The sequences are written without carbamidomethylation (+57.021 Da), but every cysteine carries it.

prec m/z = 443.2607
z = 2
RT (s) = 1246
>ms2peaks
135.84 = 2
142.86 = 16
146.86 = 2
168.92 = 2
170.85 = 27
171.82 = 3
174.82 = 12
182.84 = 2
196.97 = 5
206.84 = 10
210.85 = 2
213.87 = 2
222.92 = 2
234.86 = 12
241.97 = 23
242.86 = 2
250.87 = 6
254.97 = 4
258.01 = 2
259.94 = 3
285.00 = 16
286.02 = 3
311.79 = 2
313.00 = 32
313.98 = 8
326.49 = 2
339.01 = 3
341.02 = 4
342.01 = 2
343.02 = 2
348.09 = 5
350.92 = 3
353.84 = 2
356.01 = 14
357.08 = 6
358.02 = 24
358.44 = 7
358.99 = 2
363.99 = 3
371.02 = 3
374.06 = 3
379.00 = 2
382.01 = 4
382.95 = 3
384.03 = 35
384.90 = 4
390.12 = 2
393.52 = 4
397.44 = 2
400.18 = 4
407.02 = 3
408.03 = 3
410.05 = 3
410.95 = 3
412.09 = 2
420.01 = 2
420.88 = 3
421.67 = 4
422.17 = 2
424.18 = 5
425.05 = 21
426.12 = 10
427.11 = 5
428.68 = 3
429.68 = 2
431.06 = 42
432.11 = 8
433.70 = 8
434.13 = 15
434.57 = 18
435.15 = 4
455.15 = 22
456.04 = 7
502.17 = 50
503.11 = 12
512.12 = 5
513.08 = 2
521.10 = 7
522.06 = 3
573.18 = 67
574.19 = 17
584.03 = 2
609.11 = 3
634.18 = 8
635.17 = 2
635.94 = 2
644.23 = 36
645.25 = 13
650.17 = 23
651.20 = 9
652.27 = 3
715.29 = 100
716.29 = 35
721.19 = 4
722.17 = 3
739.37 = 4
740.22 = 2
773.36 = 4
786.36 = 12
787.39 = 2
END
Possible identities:
* VAAAAAGNLK (confidence 99%)
PTMs: none
Chemical formula: C38H68N12O12
Calculated mass: 884.5080 Da
Precursor mass error: -1.3 ppm
Matched intensity: 67%
Cleavages seen: 8 of 9
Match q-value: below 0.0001
Residues whose order the peaks leave open: N8-L9
Assigned peaks:
y8 715.29
y6 573.18
y5 502.17
y4 431.06
y7 644.23
y8 isotope 716.29
b5 384.03
b4 313.00
b2 170.85
y8++ 358.02
b3 241.97
b6 455.15
y6 isotope 574.19
a2 142.86
a4 285.00
precursor-H2O++ 434.13
y3-H2O or a5 356.01
y7 isotope 645.25
y9 786.36
y5 isotope 503.11
y4 isotope 432.11
b6 isotope 456.04
b7 512.12
b9 739.37
b5 isotope 384.90
b8-NH3 609.11
y3 374.06
y9 isotope 787.39
b7 isotope 513.08
b9 isotope 740.22

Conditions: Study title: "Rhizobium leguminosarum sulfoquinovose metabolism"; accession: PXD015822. Material from Rhizobium cf. leguminosarum was analysed. Proteins were digested with trypsin. Instrument: LTQ Orbitrap Elite (fragmentation by CID). Fragment m/z values are accurate only to about 0.5.